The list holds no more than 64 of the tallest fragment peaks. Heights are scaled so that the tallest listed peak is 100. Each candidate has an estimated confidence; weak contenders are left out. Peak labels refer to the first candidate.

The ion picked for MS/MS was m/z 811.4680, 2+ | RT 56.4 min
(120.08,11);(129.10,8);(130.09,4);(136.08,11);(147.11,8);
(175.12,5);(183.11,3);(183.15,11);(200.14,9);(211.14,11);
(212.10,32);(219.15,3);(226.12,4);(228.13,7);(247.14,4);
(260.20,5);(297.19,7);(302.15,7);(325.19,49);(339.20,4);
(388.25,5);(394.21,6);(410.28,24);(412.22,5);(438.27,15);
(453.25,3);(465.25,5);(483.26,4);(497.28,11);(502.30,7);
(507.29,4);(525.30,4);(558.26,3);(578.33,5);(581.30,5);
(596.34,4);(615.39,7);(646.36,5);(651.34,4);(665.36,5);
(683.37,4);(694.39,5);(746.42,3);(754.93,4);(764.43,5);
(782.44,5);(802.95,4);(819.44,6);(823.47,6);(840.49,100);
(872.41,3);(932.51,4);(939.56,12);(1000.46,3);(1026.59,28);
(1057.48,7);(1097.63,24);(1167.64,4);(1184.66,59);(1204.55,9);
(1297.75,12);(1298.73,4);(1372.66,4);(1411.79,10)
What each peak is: 840.49 y8; 1184.66 y12; 325.19 b3; 212.10 internal-PN; 1026.59 y10; 410.28 a4; 1097.63 y11; 438.27 b4; 939.56 y9; 1297.75 y13; 183.15 a2; 211.14 b2; 1411.79 y14; 200.14 internal-NI-CO; 129.10 y1-H2O; 147.11 y1; 502.30 y5; 297.19 a3; 228.13 internal-NI; 615.39 y6; 823.47 y8-NH3; 665.36 b7-H2O; 412.22 internal-PNIS; 578.33 b6-H2O; 782.44 b8; 260.20 y2; 764.43 b8-H2O; 388.25 y4; 802.95 parent-NH3++; 1167.64 y12-NH3; 525.30 b5; 226.12 internal-PQ; 483.26 internal-PNISA; 683.37 b7; 754.93 y15++; 130.09 y1-NH3; 339.20 internal-PQL; 596.34 b6; 507.29 b5-H2O; 746.42 y15-NH3++; 453.25 internal-PQLN
Leading candidate: LPNISASVPQLNGAIK
P(correct): 99%
Runners-up: none close
Theoretical neutral mass: 1620.9199 Da; Explained intensity: 80%; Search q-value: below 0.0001; Neutral mass: 1620.921 Da; Residues whose order the peaks leave open: P9-Q10, G13-A14

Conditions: Sample: Maribacter sp. MAR_2009_72. Recorded for this sample: strain: MAR_2009_72 (DSM 29384); material: cells; medium: HaHa_100V with 0.3 g/L casamino acids; treatment: galactose; dose: 2 g/L; time: harvest at OD600 0.25. Cleavage enzyme: trypsin. Recorded with HCD fragmentation (instrument: Q Exactive HF).